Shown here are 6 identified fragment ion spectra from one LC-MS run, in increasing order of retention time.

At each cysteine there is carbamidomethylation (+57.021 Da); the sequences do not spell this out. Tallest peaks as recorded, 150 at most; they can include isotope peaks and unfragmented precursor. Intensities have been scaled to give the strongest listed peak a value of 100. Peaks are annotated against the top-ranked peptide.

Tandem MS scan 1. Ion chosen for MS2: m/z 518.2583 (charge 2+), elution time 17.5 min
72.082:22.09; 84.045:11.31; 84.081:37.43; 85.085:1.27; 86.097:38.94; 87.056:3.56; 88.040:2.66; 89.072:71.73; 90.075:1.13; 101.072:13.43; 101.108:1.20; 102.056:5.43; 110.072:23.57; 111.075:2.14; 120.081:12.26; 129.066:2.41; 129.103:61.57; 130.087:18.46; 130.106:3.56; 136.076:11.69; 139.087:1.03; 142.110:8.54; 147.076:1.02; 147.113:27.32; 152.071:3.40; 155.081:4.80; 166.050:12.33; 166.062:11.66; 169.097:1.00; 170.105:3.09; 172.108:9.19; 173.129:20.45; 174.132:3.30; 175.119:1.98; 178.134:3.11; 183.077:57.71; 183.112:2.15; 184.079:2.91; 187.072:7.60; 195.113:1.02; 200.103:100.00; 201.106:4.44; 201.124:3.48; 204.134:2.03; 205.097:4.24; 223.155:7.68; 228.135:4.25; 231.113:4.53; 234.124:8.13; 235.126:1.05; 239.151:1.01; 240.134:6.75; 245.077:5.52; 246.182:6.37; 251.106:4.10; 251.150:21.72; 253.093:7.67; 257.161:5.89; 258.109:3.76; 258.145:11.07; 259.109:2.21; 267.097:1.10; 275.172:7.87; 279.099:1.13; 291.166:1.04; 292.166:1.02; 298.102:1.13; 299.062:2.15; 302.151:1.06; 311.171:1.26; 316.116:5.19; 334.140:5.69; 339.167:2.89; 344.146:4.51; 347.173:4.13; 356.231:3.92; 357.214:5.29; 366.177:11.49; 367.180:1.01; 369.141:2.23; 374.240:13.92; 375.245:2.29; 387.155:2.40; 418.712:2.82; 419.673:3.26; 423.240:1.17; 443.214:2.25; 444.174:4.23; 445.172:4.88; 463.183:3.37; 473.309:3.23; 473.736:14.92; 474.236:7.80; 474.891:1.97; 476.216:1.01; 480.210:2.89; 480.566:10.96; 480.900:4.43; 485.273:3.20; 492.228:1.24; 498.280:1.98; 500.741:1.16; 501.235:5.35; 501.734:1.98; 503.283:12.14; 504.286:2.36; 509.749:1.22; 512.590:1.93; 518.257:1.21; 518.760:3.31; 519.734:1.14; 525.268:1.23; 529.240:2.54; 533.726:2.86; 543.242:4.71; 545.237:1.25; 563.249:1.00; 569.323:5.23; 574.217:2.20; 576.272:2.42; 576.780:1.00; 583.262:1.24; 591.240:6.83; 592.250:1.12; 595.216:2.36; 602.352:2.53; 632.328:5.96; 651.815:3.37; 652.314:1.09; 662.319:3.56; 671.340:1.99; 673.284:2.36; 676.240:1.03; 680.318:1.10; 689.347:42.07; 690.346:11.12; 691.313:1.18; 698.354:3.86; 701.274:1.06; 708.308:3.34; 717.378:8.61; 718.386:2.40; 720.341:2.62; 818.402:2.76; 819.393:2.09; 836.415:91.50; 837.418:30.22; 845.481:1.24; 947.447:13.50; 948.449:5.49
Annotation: 72.082: immonium V, 84.045: immonium E-H2O, 84.081: immonium K-NH3, 85.085: immonium K-NH3 13C, 101.072: immonium Q, 101.108: immonium K, 102.056: immonium E, 120.081: immonium F, 129.103: y1-H2O, 130.087: y1-NH3, 130.106: y1-H2O 13C, 147.113: y1, 172.108: a2, 183.077: b2-NH3, 184.079: b2-NH3 13C, 187.072: int GE, 200.103: b2, 201.106: b2 13C, 205.097: int FG, 228.135: int QV, 246.182: y2, 258.109: int EQ, 298.102: int GEE-H2O, 316.116: int GEE, 334.140: int FGE, 347.173: b3, 356.231: y3-H2O, 357.214: y3-NH3, 369.141: int EEQ-H2O, 374.240: y3, 375.245: y3 13C, 387.155: int EEQ, 418.712: y7(2+), 444.174: int GEEQ, 463.183: int FGEE, 473.736: y8-H2O(2+), 474.236: y8-H2O(2+) 13C, 485.273: y4-H2O, 503.283: y4, 504.286: y4 13C, 509.749: precursor-NH3(2+), 518.257: precursor(2+), 632.328: y5, 671.340: y6-H2O, 689.347: y6, 690.346: y6 13C, 818.402: y7-H2O, 819.393: y7-NH3, 836.415: y7, 837.418: y7 13C, 947.447: y8-NH3, 948.449: y8-NH3 13C
Interpretation: AQFGEEQVK (0.99)
Modified residues: none
Intensity explained: 59%
Bonds covered: 7 of 8

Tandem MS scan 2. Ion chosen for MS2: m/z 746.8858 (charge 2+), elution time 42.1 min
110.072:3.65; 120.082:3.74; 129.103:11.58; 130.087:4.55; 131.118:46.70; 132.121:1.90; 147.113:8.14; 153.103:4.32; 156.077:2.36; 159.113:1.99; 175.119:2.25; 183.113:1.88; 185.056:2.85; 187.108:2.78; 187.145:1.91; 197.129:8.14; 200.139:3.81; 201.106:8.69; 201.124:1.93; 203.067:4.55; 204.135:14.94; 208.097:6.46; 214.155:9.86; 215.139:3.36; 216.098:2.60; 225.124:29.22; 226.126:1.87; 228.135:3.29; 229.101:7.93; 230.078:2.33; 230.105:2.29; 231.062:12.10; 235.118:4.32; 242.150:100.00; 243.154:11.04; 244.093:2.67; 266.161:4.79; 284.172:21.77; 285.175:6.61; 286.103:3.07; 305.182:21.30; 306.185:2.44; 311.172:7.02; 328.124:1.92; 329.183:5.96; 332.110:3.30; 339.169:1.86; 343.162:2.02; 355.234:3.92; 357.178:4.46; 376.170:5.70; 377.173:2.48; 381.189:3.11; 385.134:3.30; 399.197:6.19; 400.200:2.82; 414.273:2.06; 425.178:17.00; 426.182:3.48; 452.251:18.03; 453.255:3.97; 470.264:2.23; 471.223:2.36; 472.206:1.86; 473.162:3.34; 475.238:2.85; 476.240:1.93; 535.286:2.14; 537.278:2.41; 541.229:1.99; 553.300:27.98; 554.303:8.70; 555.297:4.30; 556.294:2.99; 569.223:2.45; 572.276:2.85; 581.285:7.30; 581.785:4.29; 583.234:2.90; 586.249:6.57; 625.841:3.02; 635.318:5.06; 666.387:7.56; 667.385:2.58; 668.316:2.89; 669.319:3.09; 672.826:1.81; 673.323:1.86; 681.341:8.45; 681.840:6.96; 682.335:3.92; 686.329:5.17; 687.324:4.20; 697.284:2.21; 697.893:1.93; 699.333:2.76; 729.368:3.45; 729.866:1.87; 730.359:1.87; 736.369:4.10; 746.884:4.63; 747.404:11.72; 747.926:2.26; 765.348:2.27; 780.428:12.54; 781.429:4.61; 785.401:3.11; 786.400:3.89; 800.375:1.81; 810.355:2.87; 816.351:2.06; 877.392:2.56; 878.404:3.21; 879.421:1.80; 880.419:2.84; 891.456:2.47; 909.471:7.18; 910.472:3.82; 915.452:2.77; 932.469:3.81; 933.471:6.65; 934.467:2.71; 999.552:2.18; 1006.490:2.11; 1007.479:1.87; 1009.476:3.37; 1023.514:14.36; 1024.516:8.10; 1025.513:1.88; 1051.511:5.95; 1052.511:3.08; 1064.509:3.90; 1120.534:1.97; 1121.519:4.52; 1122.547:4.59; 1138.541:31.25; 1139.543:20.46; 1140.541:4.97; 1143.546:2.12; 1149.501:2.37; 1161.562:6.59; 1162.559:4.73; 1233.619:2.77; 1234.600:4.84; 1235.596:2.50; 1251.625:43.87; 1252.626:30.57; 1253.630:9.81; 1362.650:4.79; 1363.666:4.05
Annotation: 120.082: immonium F, 129.103: y1-H2O, 130.087: y1-NH3, 147.113: y1, 187.108: y2-NH3, 187.145: int IT-CO, 197.129: int IT-H2O, 200.139: int NI-CO, 204.135: y2, 214.155: a2, 215.139: int IT, 216.098: int NE-CO, 225.124: b2-NH3, 226.126: b2-NH3 13C, 228.135: int NI, 230.078: int DN, 242.150: b2, 243.154: b2 13C, 244.093: int NE, 305.182: y3, 306.185: y3 13C, 311.172: int NIT-H2O, 329.183: int NIT, 343.162: int IDN, 355.234: b3, 357.178: int QID, 452.251: y4, 453.255: y4 13C, 470.264: b4, 471.223: int QIDN, 472.206: int IDNE, 473.162: int DNEN, 535.286: y5-H2O, 553.300: y5, 554.303: y5 13C, 555.297: y5 13C2, 556.294: y5 13C3, 666.387: y6, 667.385: y6 13C, 681.341: y12-H2O(2+), 681.840: y12-H2O(2+) 13C, 682.335: y12-H2O(2+) 13C2, 746.884: precursor(2+), 780.428: y7, 781.429: y7 13C, 891.456: y8-H2O, 909.471: y8, 910.472: y8 13C, 1006.490: y9-NH3, 1007.479: y9-NH3 13C, 1023.514: y9, 1024.516: y9 13C, 1025.513: y9 13C2, 1120.534: y10-H2O, 1121.519: y10-NH3, 1138.541: y10, 1139.543: y10 13C, 1140.541: y10 13C2, 1233.619: y11-H2O, 1234.600: y11-NH3, 1235.596: y11-NH3 13C, 1251.625: y11, 1252.626: y11 13C, 1253.630: y11 13C2, 1362.650: y12-NH3, 1363.666: y12-NH3 13C
Interpretation: LQIDNENITFTGK (0.99)
Modified residues: none
Intensity explained: 62%
Bonds covered: 11 of 12

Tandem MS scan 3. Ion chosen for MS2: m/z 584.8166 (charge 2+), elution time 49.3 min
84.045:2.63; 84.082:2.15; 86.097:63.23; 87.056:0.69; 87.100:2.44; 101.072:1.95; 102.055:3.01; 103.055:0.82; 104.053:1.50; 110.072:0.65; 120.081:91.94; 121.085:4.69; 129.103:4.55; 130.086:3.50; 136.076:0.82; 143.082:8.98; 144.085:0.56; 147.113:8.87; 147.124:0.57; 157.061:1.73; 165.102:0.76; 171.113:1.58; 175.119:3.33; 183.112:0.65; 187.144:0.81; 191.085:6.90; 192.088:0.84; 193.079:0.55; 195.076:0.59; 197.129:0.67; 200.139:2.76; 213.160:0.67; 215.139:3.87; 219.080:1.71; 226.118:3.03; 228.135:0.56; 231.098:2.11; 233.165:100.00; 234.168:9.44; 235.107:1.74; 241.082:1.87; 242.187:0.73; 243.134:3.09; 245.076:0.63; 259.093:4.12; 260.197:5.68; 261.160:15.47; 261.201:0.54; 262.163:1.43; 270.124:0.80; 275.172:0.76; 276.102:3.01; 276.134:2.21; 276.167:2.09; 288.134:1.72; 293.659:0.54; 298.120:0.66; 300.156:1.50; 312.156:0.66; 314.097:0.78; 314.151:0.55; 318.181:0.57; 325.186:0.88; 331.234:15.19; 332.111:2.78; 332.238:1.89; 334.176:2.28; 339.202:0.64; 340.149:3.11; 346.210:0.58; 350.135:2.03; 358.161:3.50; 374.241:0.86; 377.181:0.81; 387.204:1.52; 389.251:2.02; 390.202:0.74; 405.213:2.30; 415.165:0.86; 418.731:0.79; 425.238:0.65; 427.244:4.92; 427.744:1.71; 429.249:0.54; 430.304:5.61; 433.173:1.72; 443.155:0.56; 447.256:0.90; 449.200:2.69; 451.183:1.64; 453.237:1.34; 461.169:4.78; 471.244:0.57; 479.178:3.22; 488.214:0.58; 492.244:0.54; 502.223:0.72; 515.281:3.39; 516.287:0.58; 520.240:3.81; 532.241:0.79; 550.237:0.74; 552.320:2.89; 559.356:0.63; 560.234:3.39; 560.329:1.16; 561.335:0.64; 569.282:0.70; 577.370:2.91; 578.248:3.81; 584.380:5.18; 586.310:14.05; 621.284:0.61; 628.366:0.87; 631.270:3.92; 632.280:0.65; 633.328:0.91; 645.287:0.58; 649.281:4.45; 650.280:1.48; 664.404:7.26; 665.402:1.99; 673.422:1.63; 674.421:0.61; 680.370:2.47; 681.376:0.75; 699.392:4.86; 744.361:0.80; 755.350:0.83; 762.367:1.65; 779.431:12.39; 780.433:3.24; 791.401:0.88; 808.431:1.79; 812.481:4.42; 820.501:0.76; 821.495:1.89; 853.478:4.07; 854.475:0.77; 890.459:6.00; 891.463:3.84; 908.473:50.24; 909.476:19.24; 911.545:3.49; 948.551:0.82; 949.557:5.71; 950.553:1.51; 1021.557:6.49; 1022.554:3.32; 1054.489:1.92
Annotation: 84.045: immonium E-H2O, 84.082: immonium K-NH3, 86.097: immonium L/I, 87.100: immonium L/I 13C, 102.055: immonium E, 120.081: immonium F, 121.085: immonium F 13C, 129.103: y1-H2O, 130.086: y1-NH3, 147.113: y1, 171.113: int VA, 215.139: int IE-CO, 233.165: a2, 234.168: a2 13C, 235.107: int SF, 242.187: y2-H2O, 243.134: int IE, 245.076: int ED, 260.197: y2, 261.160: b2, 261.201: y2 13C, 262.163: b2 13C, 314.097: int EDS-H2O, 318.181: int FVA, 331.234: y3, 332.111: int EDS, 332.238: y3 13C, 334.176: int SFV, 350.135: int DSF, 390.202: b3, 405.213: int SFVA, 430.304: y4, 449.200: int DSFV, 479.178: int EDSF, 577.370: y5, 664.404: y6, 665.402: y6 13C, 779.431: y7, 780.433: y7 13C, 890.459: y8-H2O, 891.463: y8-H2O 13C, 908.473: y8, 909.476: y8 13C, 1021.557: y9, 1022.554: y9 13C
Interpretation: FIEDSFVALK (0.99)
Modified residues: none
Intensity explained: 71%
Bonds covered: 9 of 9
Further peaks fit a co-eluting peptide: EEVLLPQWR [z=2] - 175.119: y1, 259.093: b2, 358.161: b3, 471.244: b4, 586.310: y4, 681.376: b6, 699.392: y5, 812.481: y6, 911.545: y7

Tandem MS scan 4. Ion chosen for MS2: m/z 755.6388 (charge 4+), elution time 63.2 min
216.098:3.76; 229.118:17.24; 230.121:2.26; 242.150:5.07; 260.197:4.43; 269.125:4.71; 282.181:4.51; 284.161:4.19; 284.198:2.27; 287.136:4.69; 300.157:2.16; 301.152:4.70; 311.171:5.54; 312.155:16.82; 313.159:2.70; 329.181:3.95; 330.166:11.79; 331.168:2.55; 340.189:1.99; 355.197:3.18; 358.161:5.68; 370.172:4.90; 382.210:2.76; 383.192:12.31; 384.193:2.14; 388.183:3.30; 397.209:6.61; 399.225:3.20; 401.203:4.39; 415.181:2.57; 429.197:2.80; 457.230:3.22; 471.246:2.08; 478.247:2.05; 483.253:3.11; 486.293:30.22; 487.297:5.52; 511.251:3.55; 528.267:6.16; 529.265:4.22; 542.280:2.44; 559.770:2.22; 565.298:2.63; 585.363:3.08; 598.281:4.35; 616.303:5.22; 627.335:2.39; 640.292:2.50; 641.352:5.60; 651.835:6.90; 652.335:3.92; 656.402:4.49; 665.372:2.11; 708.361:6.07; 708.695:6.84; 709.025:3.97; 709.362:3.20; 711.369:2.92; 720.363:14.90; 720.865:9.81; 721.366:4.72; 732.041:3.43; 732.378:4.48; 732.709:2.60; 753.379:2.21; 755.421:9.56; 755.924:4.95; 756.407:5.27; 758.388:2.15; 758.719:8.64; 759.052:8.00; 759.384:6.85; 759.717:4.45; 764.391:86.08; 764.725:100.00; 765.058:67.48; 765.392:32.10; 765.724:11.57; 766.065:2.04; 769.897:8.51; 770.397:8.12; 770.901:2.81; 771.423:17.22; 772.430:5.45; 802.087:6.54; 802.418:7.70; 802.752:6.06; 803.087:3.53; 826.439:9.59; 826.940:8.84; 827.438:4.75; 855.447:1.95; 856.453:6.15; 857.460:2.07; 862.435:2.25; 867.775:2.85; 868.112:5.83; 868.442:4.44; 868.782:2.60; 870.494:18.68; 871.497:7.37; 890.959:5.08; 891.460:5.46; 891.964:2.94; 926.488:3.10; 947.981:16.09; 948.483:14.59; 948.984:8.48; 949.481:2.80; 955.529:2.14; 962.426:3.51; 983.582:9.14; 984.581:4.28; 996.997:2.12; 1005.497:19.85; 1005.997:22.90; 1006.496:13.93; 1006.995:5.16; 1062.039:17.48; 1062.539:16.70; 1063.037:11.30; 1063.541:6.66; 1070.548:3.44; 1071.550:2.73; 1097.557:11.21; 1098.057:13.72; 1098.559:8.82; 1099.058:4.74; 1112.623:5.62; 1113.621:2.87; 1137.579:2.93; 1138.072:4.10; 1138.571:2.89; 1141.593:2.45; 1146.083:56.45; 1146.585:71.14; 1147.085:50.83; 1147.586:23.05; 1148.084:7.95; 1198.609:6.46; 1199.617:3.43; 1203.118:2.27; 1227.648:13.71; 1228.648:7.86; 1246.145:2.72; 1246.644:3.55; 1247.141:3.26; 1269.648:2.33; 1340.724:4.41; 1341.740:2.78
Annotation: 216.098: int QS, 229.118: b2, 230.121: b2 13C, 269.125: int AQS-H2O, 282.181: int IPA, 287.136: int AQS, 300.157: int ALD, 301.152: int TAQ, 311.171: int QSI-H2O, 312.155: b3-H2O, 313.159: b3-H2O 13C, 329.181: int QSI, 330.166: b3, 331.168: b3 13C, 383.192: b4-H2O, 384.193: b4-H2O 13C, 388.183: int TAQS, 397.209: int PALD, 401.203: b4, 478.247: y4, 511.251: b5-H2O, 559.770: y10(2+), 598.281: b6-H2O, 640.292: int PALDNE, 651.835: y12(2+), 652.335: y12(2+) 13C, 708.361: y19(3+), 708.695: y19(3+) 13C, 709.025: y19(3+) 13C2, 709.362: y19(3+) 13C3, 711.369: b7-H2O, 720.363: y13(2+), 720.865: y13(2+) 13C, 721.366: y13(2+) 13C2, 732.041: y20(3+), 732.378: y20(3+) 13C, 732.709: y20(3+) 13C2, 764.391: y21(3+), 764.725: y21(3+) 13C, 765.058: y21(3+) 13C2, 765.392: y21(3+) 13C3, 769.897: y14(2+), 770.397: y14(2+) 13C, 770.901: y14(2+) 13C2, 802.087: y22(3+), 802.418: y22(3+) 13C, 802.752: y22(3+) 13C2, 803.087: y22(3+) 13C3, 826.439: b8, 827.438: b8 13C, 890.959: y16(2+), 891.460: y16(2+) 13C, 891.964: y16(2+) 13C2, 947.981: y17(2+), 948.483: y17(2+) 13C, 948.984: y17(2+) 13C2, 949.481: y17(2+) 13C3, 1005.497: y18(2+), 1005.997: y18(2+) 13C, 1006.496: y18(2+) 13C2, 1006.995: y18(2+) 13C3, 1062.039: y19(2+), 1062.539: y19(2+) 13C, 1063.037: y19(2+) 13C2, 1063.541: y19(2+) 13C3, 1097.557: y20(2+), 1098.057: y20(2+) 13C, 1098.559: y20(2+) 13C2, 1099.058: y20(2+) 13C3, 1137.579: y21-NH3(2+), 1138.072: y21-NH3(2+) 13C, 1138.571: y21-NH3(2+) 13C2, 1141.593: b22-NH3(2+), 1146.083: y21(2+), 1146.585: y21(2+) 13C, 1147.085: y21(2+) 13C2, 1147.586: y21(2+) 13C3, 1198.609: b23-NH3(2+), 1246.145: y23(2+), 1246.644: y23(2+) 13C, 1247.141: y23(2+) 13C2
Interpretation: DLTAQSIPALDNELVHALRPSGNEMTAR (0.99)
Modified residues: none
Intensity explained: 73%
Bonds covered: 16 of 27

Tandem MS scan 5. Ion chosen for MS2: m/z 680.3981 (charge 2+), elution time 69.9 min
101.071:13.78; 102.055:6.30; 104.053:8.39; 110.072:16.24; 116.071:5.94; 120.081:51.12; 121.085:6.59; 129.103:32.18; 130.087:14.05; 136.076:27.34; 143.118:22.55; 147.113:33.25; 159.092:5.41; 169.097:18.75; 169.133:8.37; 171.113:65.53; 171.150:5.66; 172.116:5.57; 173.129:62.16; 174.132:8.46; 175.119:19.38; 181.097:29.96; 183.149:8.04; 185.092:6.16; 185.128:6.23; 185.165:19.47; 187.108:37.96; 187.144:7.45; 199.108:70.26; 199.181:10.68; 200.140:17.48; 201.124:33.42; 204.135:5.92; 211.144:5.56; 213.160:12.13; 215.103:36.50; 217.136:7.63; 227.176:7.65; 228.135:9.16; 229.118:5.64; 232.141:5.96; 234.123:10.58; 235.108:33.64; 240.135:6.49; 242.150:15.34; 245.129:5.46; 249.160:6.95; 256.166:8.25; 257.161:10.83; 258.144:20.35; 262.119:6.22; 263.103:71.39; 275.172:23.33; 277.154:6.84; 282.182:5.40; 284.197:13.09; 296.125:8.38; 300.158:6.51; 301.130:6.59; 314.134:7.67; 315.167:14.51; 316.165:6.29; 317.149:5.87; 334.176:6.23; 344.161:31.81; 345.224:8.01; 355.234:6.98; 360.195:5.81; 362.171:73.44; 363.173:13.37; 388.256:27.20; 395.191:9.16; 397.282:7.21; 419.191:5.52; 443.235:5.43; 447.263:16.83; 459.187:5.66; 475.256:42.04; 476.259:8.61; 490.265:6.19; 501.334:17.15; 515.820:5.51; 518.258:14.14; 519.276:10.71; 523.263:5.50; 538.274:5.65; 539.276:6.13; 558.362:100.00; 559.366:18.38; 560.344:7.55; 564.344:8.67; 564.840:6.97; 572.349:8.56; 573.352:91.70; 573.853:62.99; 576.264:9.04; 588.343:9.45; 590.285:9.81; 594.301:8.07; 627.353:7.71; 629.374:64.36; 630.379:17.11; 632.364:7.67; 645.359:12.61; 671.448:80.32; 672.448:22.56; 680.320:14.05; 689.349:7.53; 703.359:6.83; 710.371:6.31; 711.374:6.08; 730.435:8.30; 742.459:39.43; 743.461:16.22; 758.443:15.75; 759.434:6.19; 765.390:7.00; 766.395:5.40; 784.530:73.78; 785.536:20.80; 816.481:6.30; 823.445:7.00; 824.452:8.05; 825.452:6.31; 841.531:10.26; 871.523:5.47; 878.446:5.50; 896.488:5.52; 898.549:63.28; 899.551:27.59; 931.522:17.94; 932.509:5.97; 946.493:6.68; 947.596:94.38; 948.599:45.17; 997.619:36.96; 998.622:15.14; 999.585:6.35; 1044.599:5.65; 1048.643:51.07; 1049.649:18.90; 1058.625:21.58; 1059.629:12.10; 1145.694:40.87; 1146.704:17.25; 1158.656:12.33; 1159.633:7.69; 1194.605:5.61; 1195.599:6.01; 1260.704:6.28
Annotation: 101.071: immonium Q, 129.103: y1-H2O, 130.087: y1-NH3, 136.076: immonium Y, 147.113: y1, 187.108: a2, 215.103: b2, 257.161: y2-H2O, 258.144: y2-NH3, 275.172: y2, 284.197: int LIG, 296.125: int DPT-H2O, 314.134: int DPT, 344.161: int PTY-H2O, 355.234: int LLQ, 362.171: int PTY, 363.173: int PTY 13C, 388.256: y3, 395.191: b4-H2O, 397.282: int LIGL, 447.263: int YLIG, 475.256: int PTYL, 476.259: int PTYL 13C, 515.820: y9-H2O(2+), 558.362: y5, 559.366: y5 13C, 564.344: y10-H2O(2+), 564.840: y10-H2O(2+) 13C, 573.352: y10(2+), 573.853: y10(2+) 13C, 576.264: b5, 588.343: int PTYLI, 645.359: int PTYLIG, 671.448: y6, 672.448: y6 13C, 689.349: b6, 784.530: y7, 785.536: y7 13C, 947.596: y8, 948.599: y8 13C, 1048.643: y9, 1049.649: y9 13C, 1145.694: y10, 1146.704: y10 13C
Interpretation: VDPTYLIGLLQK (0.99)
Modified residues: none
Intensity explained: 47%
Bonds covered: 9 of 11

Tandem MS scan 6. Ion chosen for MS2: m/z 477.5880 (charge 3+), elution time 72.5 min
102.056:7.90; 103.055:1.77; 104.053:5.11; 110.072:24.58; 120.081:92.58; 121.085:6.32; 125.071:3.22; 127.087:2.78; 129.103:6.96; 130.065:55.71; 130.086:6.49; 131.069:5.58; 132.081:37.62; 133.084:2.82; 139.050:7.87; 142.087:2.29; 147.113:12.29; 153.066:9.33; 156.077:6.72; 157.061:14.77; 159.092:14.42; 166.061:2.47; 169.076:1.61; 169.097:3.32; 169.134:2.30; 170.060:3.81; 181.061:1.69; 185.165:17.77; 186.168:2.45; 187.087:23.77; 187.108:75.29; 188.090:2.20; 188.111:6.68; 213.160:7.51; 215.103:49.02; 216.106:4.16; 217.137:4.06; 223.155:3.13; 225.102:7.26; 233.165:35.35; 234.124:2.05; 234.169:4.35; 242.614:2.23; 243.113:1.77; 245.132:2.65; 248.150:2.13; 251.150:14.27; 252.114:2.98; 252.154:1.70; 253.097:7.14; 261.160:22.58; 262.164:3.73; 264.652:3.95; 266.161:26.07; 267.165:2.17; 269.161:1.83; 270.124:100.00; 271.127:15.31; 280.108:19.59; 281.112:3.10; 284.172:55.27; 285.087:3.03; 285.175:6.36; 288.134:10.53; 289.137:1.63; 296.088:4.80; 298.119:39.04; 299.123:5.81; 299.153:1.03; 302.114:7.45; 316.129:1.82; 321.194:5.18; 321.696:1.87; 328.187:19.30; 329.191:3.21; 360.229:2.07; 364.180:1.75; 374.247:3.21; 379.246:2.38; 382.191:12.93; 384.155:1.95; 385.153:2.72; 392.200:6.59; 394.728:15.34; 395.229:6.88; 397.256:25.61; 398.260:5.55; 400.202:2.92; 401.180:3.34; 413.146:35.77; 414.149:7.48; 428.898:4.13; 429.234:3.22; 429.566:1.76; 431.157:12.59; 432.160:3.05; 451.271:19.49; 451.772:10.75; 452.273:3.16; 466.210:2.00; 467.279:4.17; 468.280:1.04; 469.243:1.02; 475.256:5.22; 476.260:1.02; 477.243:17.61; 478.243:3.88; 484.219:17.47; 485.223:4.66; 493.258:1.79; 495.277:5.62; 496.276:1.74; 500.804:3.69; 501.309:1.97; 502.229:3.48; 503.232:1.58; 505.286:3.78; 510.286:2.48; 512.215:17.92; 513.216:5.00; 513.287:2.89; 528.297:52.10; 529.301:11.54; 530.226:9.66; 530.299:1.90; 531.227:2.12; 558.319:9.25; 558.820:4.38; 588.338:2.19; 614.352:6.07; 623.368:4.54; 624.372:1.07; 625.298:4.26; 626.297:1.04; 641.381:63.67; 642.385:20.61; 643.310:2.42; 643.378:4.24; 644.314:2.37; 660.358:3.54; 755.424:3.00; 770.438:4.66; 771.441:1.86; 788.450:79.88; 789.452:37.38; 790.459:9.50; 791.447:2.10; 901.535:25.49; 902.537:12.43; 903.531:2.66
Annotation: 102.056: a1, 104.053: immonium M, 110.072: immonium H, 120.081: immonium F, 121.085: immonium F 13C, 129.103: y1-H2O, 130.086: y1-NH3, 147.113: y1, 159.092: immonium W, 185.165: int VI-CO, 186.168: int VI-CO 13C, 187.108: int DV-CO, 188.111: int DV-CO 13C, 213.160: int VI, 215.103: int DV, 216.106: int DV 13C, 217.137: int LM-CO, 223.155: int LH-CO, 233.165: int IF-CO, 234.169: int IF-CO 13C, 245.132: int LM, 251.150: int LH, 252.154: int LH 13C, 261.160: int IF, 262.164: int IF 13C, 264.652: y4(2+), 266.161: y2-H2O, 267.165: y2-H2O 13C, 284.172: y2, 285.175: y2 13C, 288.134: a2, 289.137: a2 13C, 298.119: b2-H2O, 299.123: b2-H2O 13C, 302.114: int WD, 316.129: b2, 321.194: y5(2+), 321.696: y5(2+) 13C, 328.187: int DVI, 329.191: int DVI 13C, 360.229: int VIF, 374.247: int IFL, 379.246: y3-H2O, 382.191: int MLH, 392.200: int FLM, 394.728: y6(2+), 395.229: y6(2+) 13C, 397.256: y3, 398.260: y3 13C, 401.180: int WDV, 413.146: b3-H2O, 414.149: b3-H2O 13C, 431.157: b3, 432.160: b3 13C, 451.271: y7(2+), 451.772: y7(2+) 13C, 452.273: y7(2+) 13C2, 475.256: int DVIF, 476.260: int DVIF 13C, 495.277: int LMLH, 496.276: int LMLH 13C, 500.804: y8(2+), 501.309: y8(2+) 13C, 502.229: a4, 503.232: a4 13C, 505.286: int IFLM, 510.286: y4-H2O, 512.215: b4-H2O, 513.216: b4-H2O 13C, 528.297: y4, 529.301: y4 13C, 530.226: b4, 530.299: y4 13C2, 531.227: b4 13C, 558.319: y9(2+), 558.820: y9(2+) 13C, 625.298: b5-H2O, 626.297: b5-H2O 13C, 641.381: y5, 642.385: y5 13C, 643.310: b5, 643.378: y5 13C2, 788.450: y6, 789.452: y6 13C, 790.459: y6 13C2, 901.535: y7, 902.537: y7 13C, 903.531: y7 13C2
Interpretation: EWDVIFLMLHK (0.99)
Modified residues: none
Intensity explained: 72%
Bonds covered: 9 of 10

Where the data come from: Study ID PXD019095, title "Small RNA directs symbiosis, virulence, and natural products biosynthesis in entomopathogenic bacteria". In terms of species, the sample is from Photorhabdus laumondii. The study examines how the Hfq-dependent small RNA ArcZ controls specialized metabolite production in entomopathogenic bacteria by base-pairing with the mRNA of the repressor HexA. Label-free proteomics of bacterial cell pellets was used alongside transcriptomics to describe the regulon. The peptides come from proteins digested with trypsin. These spectra were measured on Q Exactive.